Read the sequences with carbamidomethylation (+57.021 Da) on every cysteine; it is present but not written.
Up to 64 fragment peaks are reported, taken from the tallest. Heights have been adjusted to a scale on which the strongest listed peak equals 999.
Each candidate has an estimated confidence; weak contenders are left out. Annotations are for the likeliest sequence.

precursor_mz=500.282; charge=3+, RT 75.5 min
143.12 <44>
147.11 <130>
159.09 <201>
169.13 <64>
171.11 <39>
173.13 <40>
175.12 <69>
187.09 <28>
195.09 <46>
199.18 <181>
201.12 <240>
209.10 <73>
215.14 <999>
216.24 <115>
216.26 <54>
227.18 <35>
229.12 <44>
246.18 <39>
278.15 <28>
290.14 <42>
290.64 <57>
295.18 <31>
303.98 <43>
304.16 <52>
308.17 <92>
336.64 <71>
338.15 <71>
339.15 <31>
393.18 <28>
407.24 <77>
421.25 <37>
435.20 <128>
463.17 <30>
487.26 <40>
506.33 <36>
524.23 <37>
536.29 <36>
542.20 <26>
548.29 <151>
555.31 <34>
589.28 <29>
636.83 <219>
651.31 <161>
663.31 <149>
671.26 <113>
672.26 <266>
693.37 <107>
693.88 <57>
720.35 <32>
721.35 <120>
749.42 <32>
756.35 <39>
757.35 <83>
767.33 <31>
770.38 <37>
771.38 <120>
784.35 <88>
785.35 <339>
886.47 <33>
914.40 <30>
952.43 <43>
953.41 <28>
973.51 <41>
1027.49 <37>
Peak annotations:
y1 +K	147.11
y2 +V	246.18
y4 +FL	506.33
y6 +QD	749.42
y7 +H	886.47
y8 +S	973.51
y8 2+	487.26
y11 2+ +GLE	636.83
y12 2+ +L	693.37
b2 +IL	227.18
a2	199.18
Top hit: ILGLESHQDFLVK
ID confidence: 99%
Mods: none; Theoretical neutral mass: 1497.8191 Da; Matched intensity: 15%; Backbone bonds with an ion: 8 of 12; From protein: Armadillo repeat-containing X-linked protein 3 (ARMCX3, E1BE36); Protein positions: 347-359; Measured neutral mass: 1497.824 Da; Order taken from the database: G3-E5, Q8-D9, F10-L11
Looks chimeric with: HGIVEDWDLMER [z=3] - y1 175.12, b2 195.09, y2 304.16, b3 308.17, b4 407.24, y3 435.20, b5 536.29, y4 548.29, b6 651.31, y5 663.31

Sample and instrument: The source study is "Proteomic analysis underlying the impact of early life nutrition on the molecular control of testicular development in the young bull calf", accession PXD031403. The sample is from Bos taurus. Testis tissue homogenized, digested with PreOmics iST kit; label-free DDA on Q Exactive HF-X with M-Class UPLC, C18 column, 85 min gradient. Recorded for this sample: material: testes parenchyma. The sample was digested using trypsin. Ions fragmented via HCD.